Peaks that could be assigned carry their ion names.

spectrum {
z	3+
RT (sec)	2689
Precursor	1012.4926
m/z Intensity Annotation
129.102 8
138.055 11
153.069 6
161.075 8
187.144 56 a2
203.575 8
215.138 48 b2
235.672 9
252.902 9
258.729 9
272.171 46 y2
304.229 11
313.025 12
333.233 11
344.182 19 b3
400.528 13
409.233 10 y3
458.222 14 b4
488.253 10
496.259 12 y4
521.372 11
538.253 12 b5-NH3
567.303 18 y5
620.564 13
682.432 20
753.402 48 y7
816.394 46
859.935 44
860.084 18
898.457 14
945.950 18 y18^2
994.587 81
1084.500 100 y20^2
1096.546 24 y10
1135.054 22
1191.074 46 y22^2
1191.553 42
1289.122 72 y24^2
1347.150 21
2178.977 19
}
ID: TLENPVNVYNPSHSDSLASQQSVASHPR picked at isotope +1
Estimated confidence: high, 90%
Elemental formula: C128H200N40O46; Calculated monoisotopic mass: 3033.4540 Da; Protein match: Protein transport protein Sec16A (SEC16A, O15027); Residues: 1001-1028; Species: Homo sapiens; Neutral mass: 3034.456 Da (M+1 peak); Residues the ladder does not order: T1-L2, P5-V6, N7-V8, Y9-N10, P11-A18, S19-Q21, S22-V23, P27-R28

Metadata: The material is from Homo sapiens. Proteolysis was carried out with trypsin. Fragmentation was done with HCD.